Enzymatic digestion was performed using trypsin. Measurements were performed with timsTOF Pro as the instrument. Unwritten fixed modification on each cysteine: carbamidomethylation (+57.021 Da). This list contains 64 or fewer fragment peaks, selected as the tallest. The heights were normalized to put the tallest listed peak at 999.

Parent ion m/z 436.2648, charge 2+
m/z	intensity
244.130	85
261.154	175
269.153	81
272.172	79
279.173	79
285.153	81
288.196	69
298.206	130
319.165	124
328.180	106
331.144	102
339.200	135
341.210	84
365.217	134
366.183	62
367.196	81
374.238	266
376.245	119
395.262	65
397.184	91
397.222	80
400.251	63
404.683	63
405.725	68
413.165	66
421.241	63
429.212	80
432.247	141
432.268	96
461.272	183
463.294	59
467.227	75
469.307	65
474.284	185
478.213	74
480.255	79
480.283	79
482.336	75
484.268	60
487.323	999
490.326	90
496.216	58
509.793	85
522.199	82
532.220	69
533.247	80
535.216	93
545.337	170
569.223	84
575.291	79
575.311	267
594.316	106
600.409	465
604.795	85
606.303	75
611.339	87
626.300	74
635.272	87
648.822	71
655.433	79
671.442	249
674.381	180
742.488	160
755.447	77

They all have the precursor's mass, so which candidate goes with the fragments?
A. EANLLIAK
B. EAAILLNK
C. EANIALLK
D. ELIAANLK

Answer: B (EAAILLNK).

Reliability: 99%
Annotated peaks: y2 at 261.15, y3 at 374.24, y4 at 487.32, y5 at 600.41, y6 at 671.44, y7 at 742.49, b4-H2O at 367.20, b5-H2O at 480.28, a3 at 244.13